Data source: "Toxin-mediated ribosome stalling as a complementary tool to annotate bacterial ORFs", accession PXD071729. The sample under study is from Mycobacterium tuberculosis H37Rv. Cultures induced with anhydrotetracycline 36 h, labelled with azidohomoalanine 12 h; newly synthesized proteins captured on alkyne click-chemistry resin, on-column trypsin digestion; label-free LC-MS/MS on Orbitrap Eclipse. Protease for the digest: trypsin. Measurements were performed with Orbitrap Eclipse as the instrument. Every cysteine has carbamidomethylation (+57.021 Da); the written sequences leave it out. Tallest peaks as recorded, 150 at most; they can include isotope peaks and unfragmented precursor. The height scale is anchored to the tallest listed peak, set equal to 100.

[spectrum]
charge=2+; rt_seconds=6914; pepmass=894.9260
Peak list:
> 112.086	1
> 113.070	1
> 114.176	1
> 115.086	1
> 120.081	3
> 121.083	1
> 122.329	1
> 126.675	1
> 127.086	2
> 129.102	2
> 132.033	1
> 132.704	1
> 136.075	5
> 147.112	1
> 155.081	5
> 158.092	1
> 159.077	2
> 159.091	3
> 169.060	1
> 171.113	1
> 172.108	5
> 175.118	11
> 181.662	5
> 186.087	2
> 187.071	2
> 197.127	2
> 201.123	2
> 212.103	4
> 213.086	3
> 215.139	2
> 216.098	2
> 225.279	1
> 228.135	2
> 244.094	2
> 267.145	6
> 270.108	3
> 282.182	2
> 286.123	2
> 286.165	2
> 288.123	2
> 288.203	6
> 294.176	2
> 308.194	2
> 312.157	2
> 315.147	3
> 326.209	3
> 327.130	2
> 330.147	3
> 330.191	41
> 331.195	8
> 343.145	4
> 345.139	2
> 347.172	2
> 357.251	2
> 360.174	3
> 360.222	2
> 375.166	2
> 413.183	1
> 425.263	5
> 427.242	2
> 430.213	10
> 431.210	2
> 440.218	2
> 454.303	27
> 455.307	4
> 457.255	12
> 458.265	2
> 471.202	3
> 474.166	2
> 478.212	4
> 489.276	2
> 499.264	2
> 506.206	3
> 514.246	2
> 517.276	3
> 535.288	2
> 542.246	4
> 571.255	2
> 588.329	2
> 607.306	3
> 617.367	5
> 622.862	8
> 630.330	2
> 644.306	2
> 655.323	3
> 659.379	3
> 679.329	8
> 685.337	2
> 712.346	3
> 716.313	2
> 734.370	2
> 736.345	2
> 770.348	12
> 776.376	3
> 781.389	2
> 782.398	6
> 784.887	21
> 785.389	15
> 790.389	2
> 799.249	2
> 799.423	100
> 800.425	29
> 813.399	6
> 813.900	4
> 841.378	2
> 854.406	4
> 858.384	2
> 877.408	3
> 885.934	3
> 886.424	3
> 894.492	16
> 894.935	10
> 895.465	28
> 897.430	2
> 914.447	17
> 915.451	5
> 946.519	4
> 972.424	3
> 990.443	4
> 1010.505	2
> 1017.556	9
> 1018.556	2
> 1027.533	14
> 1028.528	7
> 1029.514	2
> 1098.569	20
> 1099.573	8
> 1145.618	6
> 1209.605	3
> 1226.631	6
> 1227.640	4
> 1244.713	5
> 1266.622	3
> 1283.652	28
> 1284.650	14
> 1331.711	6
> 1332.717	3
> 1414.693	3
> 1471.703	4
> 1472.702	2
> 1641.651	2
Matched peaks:
799.42: y6
800.43: y6 isotope
1283.65: y11
784.89: y14^2
1098.57: y9
914.45: y7
785.39: y14^2 isotope
1284.65: y11 isotope
1027.53: y8
175.12: y1
894.94: precursor^2
1099.57: y9 isotope
1028.53: y8 isotope
813.40: y15^2
1226.63: y10
782.40: y6-17
288.20: y2
425.26: y3
155.08: internal GP
136.08: imm. Y
915.45: y7 isotope
1227.64: y10 isotope
343.15: internal GPGM
212.10: internal PN
1471.70: y13
478.21: a5
990.44: b10
813.90: y15^2 isotope
886.42: precursor-17^2
471.20: internal PGMGQ
506.21: b5
776.38: y14-17^2
885.93: precursor-18^2
1414.69: y12
972.42: b10-18
1266.62: y11-17
213.09: internal DP
1209.61: y10-17
327.13: internal DPN
440.22: internal LDPN
588.33: y4
685.34: y5-17
897.43: y7-17
127.09: internal GP-28
858.38: b9-17
347.17: a4
1472.70: y13 isotope
1010.51: y8-17
186.09: internal GQ
375.17: b4
286.12: internal PGM
158.09: y1-17
112.09: imm. R-17
Proposed peptide: YGPGMGQALDPNYHLR (99%)
Molecular formula: C79H117N23O23S
Precursor error: -2.2 ppm
Intensity explained: 54%
Cleavages seen: 14 of 15
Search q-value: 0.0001
Protein: Conserved protein (Rv0831c, O53842)
Position in protein: 192-207
Taxon: Mycobacterium tuberculosis
Order not shown by the fragments: P11-N12
Probable co-eluting peptide: TGEGLWQASEIYPPLK (2+, m/z 894.96): y1 147.11, b2 159.08, b4 345.14, y3 357.25, y4 454.30, y5 617.37, b6 644.31, y8 946.52, y9 1017.56, y10 1145.62